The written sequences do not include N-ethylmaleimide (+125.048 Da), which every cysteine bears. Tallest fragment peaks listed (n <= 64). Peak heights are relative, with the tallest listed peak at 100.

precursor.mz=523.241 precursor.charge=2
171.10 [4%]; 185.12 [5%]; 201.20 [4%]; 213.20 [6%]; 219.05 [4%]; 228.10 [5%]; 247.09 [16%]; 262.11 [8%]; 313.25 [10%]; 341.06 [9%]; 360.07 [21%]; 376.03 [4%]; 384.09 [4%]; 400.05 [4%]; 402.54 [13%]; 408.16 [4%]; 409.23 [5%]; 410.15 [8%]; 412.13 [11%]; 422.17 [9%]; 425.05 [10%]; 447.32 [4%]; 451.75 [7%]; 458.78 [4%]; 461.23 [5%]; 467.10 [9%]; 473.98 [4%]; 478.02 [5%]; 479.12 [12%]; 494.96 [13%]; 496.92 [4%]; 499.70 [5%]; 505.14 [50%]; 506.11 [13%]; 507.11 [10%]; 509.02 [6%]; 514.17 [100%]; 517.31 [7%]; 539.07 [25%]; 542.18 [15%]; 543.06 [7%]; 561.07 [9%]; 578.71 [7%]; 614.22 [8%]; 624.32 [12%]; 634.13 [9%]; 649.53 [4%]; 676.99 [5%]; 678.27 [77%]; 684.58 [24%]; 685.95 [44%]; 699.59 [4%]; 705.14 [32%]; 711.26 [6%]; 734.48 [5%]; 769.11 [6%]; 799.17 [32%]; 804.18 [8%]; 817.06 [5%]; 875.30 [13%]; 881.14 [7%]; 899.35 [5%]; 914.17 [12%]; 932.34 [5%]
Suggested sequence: MDLFNYSR (0.99)
Modified residues: none
Molecular formula: C46H68N12O14S
Monoisotopic mass: 1044.4699 Da
Intensity explained: 36%
Cleavages seen: 6 of 7
Neutral mass: 1044.467 Da
Order not shown by the fragments: S7-R8
Ions assigned:
171.10 [4%] [?]; 185.12 [5%] [?]; 201.20 [4%] [?]; 213.20 [6%] [?]; 219.05 [4%] [a2]; 228.10 [5%] [?]; 247.09 [16%] [b2]; 262.11 [8%] [y2]; 313.25 [10%] [?]; 341.06 [9%] [?]; 360.07 [21%] [b3]; 376.03 [4%] [?]; 384.09 [4%] [?]; 400.05 [4%] [y6 2+]; 402.54 [13%] [?]; 408.16 [4%] [?]; 409.23 [5%] [?]; 410.15 [8%] [?]; 412.13 [11%] [?]; 422.17 [9%] [?]; 425.05 [10%] [y3]; 447.32 [4%] [?]; 451.75 [7%] [?]; 458.78 [4%] [?]; 461.23 [5%] [?]; 467.10 [9%] [?]; 473.98 [4%] [?]; 478.02 [5%] [?]; 479.12 [12%] [a4]; 494.96 [13%] [?]; 496.92 [4%] [?]; 499.70 [5%] [?]; 505.14 [50%] [?]; 506.11 [13%] [?]; 507.11 [10%] [?]; 509.02 [6%] [?]; 514.17 [100%] [precursor-H2O 2+]; 517.31 [7%] [?]; 539.07 [25%] [y4]; 542.18 [15%] [?]; 543.06 [7%] [?]; 561.07 [9%] [?]; 578.71 [7%] [?]; 614.22 [8%] [?]; 624.32 [12%] [?]; 634.13 [9%] [?]; 649.53 [4%] [?]; 676.99 [5%] [?]; 678.27 [77%] [?]; 684.58 [24%] [?]; 685.95 [44%] [y5]; 699.59 [4%] [?]; 705.14 [32%] [?]; 711.26 [6%] [?]; 734.48 [5%] [?]; 769.11 [6%] [?]; 799.17 [32%] [y6]; 804.18 [8%] [?]; 817.06 [5%] [?]; 875.30 [13%] [?]; 881.14 [7%] [?]; 899.35 [5%] [?]; 914.17 [12%] [y7]; 932.34 [5%] [?]

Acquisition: Protease used: trypsin. Fragmentation by CID; spectra measured on Orbitrap Fusion Lumos. Low-resolution MS/MS; allow 0.5 m/z on fragment masses.